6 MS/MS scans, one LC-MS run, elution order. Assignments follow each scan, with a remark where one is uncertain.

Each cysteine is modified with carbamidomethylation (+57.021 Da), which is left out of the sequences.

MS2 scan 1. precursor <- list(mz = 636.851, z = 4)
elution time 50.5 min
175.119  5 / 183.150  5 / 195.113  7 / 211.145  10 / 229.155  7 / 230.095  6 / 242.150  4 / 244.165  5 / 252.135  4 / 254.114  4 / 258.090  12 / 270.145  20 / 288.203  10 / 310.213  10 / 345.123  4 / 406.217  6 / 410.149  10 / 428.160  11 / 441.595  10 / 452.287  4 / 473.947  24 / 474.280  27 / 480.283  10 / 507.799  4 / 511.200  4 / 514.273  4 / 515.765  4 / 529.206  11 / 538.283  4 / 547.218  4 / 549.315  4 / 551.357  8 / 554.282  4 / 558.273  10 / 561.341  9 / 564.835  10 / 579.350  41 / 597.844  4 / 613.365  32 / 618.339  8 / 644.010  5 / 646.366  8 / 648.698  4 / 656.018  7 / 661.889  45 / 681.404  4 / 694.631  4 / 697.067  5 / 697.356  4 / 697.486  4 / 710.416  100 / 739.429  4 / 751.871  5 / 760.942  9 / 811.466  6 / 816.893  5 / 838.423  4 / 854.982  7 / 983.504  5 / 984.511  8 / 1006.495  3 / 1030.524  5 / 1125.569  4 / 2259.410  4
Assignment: PATPLVPCSTTPPPPPPRPPSRPK (firm)
Peak annotations:
183.150 internal-PL-CO
195.113 internal-PP
211.145 internal-PL
230.095 internal-PC-CO
242.150 a3
244.165 y2
252.135 b3-H2O
258.090 internal-PC
270.145 b3
310.213 internal-PLV
345.123 internal-PCS
441.595 y12(3+)
452.287 a5
473.947 y13(3+)
474.280 y13(3+)+i
480.283 b5
507.799 y9-NH3(2+)
547.218 internal-PCSTT
551.357 a6
561.341 b6-H2O
564.835 y10(2+)
579.350 b6
613.365 y11(2+)
656.018 y18(3+)
661.889 y12(2+)
681.404 y6
710.416 y13(2+)
760.942 y14(2+)
811.466 y15(2+)
854.982 y16(2+)
1006.495 b10-H2O
1125.569 b11

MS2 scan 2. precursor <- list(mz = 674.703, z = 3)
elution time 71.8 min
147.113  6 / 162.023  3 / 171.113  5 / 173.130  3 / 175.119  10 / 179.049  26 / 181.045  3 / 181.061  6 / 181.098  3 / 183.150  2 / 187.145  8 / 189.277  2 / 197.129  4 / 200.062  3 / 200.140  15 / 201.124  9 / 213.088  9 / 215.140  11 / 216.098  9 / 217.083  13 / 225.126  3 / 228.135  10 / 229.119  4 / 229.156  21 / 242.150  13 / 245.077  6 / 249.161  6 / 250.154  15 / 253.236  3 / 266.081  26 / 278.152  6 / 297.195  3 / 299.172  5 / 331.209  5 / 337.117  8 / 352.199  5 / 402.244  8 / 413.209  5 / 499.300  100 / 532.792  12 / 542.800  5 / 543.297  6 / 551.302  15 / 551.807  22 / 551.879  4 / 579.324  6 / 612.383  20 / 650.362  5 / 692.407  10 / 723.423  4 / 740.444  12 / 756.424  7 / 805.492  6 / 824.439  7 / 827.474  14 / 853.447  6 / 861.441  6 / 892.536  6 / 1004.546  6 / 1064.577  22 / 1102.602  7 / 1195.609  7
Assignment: IQTLHVLSGDMSQLPAGVR (firm)
Peak annotations:
173.130 internal-LS-CO
175.119 y1
187.145 internal-TL-CO
197.129 internal-TL-H2O
201.124 internal-LS
215.140 internal-TL
216.098 internal-SQ
225.126 b2-NH3
228.135 internal-AGV
242.150 b2
250.154 y5(2+)
331.209 y3
352.199 internal-TLH
402.244 y4
499.300 y5
532.792 b10(2+)
612.383 y6
692.407 b6
723.423 y7-NH3
740.444 y7
805.492 b7
827.474 y8
892.536 b8
1064.577 b10
1195.609 b11

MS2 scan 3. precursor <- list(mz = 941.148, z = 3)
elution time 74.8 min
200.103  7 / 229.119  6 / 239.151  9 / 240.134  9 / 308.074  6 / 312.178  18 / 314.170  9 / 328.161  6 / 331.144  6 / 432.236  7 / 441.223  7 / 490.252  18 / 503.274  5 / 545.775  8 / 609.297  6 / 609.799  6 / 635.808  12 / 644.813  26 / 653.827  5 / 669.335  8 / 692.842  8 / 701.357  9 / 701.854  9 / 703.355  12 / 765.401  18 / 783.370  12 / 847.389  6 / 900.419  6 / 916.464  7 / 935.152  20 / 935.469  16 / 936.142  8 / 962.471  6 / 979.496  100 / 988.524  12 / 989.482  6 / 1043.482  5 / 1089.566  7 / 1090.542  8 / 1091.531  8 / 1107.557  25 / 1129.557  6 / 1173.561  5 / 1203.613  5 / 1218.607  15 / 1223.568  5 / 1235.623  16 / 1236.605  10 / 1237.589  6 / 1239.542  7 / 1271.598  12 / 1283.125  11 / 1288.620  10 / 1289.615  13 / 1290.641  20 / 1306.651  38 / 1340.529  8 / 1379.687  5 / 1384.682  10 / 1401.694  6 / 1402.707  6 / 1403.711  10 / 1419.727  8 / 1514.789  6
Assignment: QKEVNENFAIDLIAQQPVNEVEHR at M+1 (good)
Peak annotations:
200.103 internal-AQ
229.119 internal-EV
239.151 b2-H2O
240.134 b2-NH3
312.178 y2
328.161 internal-AQQ
441.223 y3
490.252 y8(2+)
545.775 y9-NH3(2+)
609.297 y10-H2O(2+)
609.799 y10-NH3(2+)
635.808 b11-H2O(2+)
644.813 b11(2+)
653.827 y11(2+)
669.335 y5
692.842 b12-NH3(2+)
701.357 b12(2+)
701.854 y12-NH3(2+)
783.370 y6
935.152 prec-NH3(3+)
962.471 y8-NH3
979.496 y8
989.482 b8
1043.482 b9-NH3
1090.542 y9-NH3
1107.557 y9
1218.607 y10-NH3
1235.623 y10
1271.598 b11-NH3
1288.620 b11
1289.615 y11-NH3
1306.651 y11
1384.682 b12-NH3
1401.694 b12
1402.707 y12-NH3
1403.711 y12-NH3+i
1419.727 y12
1514.789 b13

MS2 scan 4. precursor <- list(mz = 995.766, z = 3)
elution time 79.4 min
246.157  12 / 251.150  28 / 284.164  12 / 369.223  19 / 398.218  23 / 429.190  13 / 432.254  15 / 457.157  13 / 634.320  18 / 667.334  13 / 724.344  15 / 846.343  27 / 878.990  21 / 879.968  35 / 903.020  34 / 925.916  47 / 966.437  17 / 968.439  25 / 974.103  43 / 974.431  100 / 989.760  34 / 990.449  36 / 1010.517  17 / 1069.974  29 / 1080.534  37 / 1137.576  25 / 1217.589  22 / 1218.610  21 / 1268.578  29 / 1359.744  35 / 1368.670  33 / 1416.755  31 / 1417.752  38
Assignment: HGM(ox)DEFISSNPCNFDHASLFEMVQR at M+1 (tentative)
Peak annotations:
457.157 b4
846.343 b7
925.916 y15(2+)
974.431 y16-NH3(2+)
989.760 prec-NH3(3+)
1069.974 y18(2+)
1080.534 y9
1217.589 y10

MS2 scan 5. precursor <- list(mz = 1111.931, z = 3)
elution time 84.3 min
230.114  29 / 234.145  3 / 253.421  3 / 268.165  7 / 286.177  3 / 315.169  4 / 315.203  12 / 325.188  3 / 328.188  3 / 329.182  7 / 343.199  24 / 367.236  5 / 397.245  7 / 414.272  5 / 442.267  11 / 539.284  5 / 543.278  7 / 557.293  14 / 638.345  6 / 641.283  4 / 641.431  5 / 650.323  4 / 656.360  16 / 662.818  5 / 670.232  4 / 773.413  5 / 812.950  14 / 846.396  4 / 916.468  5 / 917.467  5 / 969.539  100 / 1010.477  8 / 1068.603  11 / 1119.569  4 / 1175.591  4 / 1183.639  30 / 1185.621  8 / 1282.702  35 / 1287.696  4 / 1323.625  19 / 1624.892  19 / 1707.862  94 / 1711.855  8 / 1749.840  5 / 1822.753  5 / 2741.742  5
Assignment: no reliable match

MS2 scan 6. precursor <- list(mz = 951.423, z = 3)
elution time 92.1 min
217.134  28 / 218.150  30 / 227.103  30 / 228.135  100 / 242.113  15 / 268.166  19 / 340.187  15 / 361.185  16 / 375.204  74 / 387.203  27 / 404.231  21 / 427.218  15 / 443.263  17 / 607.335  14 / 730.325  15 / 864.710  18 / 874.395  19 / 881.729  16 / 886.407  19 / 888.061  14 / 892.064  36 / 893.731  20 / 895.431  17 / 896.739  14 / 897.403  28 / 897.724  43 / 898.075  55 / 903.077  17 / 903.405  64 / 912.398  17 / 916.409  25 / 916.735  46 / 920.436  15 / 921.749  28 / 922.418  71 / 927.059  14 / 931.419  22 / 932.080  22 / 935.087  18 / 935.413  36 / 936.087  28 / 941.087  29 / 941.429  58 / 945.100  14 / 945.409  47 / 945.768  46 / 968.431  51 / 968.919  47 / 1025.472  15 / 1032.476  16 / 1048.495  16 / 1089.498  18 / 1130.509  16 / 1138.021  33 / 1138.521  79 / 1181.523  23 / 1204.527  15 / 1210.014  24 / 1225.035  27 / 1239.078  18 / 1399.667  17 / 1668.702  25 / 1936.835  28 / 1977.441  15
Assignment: unassigned

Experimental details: Sampled organism(s): Mus musculus. Conditions of this sample: material: brain tryptic digest; dose: 100 ng peptide injected. Digestion: trypsin. MS2 spectra: HCD, acquired on Q Exactive.